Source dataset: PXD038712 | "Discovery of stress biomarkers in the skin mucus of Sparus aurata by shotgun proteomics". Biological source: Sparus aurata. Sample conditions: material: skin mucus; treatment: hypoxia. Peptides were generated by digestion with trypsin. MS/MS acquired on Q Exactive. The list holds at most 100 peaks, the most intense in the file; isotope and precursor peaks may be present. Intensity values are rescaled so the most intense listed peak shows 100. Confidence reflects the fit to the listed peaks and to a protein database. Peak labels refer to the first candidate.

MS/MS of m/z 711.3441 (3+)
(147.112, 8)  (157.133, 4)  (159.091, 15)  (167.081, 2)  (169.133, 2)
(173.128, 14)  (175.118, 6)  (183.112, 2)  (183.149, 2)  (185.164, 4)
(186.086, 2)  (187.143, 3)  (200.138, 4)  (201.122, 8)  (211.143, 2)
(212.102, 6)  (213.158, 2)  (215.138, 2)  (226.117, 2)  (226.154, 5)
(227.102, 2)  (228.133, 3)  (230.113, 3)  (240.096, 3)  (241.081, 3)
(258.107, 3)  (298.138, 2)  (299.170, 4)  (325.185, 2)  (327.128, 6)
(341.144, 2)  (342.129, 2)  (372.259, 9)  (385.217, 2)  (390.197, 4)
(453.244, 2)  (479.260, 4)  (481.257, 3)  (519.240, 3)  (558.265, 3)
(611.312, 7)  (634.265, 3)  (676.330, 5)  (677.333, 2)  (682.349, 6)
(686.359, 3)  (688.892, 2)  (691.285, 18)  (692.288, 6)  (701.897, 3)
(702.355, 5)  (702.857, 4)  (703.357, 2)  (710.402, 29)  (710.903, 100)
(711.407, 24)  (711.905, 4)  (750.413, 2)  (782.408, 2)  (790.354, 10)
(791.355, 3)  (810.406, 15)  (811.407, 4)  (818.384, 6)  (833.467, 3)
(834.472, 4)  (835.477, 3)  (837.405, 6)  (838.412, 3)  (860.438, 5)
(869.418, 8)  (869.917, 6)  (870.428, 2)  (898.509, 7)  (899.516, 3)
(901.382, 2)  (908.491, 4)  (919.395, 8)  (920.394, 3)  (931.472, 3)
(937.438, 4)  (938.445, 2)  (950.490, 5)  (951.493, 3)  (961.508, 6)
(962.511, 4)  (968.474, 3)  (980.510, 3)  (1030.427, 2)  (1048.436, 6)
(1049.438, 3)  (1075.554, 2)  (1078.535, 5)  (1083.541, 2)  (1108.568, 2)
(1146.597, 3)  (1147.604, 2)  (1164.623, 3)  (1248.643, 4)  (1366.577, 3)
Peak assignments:
691.285 y6
159.091 Imm-W
790.354 y7
147.112 y1
919.395 y8
898.509 b9
692.288 y6 M+1
1048.436 y9
185.164 a2
390.197 y3
899.516 b9 M+1
920.394 y8 M+1
791.355 y7 M+1
519.240 y4
558.265 internal-PNFGAA
1049.438 y9 M+1
634.265 y5
1030.427 y9-18
213.158 b2
901.382 y8-18
211.143 b4-17^2
First choice: VLKPNFGAAWEEVGDENEK
Confidence: good, 90%
Other contenders: none
Mass error: -5.5 ppm
Cleavages seen: 10 of 18
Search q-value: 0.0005
Protein: Coatomer subunit gamma (COPG2, A0A671Z1E9)
Measured neutral mass: 2131.010 Da
Residues whose order the peaks leave open: V1-L2, K3-A9, N17-E18